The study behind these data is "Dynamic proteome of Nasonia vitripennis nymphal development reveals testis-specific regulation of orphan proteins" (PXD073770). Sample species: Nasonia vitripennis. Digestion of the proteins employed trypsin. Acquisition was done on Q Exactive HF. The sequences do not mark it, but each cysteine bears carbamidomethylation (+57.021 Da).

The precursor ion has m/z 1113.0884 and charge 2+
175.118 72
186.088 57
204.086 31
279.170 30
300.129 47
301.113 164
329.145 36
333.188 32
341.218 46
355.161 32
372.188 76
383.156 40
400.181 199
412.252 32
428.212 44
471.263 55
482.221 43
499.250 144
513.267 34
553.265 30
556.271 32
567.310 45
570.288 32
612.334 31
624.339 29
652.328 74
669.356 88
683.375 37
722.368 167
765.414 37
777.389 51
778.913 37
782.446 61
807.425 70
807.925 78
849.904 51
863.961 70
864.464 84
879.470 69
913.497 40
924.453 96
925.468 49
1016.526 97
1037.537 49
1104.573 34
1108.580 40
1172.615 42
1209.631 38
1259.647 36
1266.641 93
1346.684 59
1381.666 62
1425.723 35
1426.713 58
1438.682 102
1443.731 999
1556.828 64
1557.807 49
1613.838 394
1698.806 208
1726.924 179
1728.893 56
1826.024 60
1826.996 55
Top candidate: ANDVVIGLPSSGVHSNGFSLVR, 0.99
Mods: none | Calculated monoisotopic mass: 2224.1600 Da | Matched intensity: 70% | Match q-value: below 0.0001 | From protein: Trifunctional purine biosynthetic protein adenosine-3 (A0A7M7G3M4) | Residues: 612-633 | Protein's organism: Nasonia vitripennis | Stretches of unproven order: A1-N2, P9-S10, G12-V13, S15-V21
Fragment annotation: 175.118: y1 | 186.088: b2 | 301.113: b3 | 329.145: int. NDV | 372.188: a4 | 383.156: b4-NH3 | 400.181: b4 | 428.212: int. NDVV | 482.221: b5-NH3 | 499.250: b5 | 612.334: b6 | 652.328: b7-NH3 | 669.356: b7 | 722.368: y14²⁺ | 765.414: b8-NH3 | 778.913: y15²⁺ | 782.446: b8 | 807.425: y16²⁺ | 807.925: y16²⁺ M+1 | 863.961: y17²⁺ | 864.464: y17²⁺ M+1 | 879.470: y8 | 913.497: y18²⁺ | 1016.526: y9 | 1104.573: parent-NH3²⁺ | 1172.615: y11 | 1209.631: b13 | 1259.647: y12 | 1425.723: y14-H2O | 1426.713: y14-NH3 | 1443.731: y14 | 1556.828: y15 | 1613.838: y16 | 1726.924: y17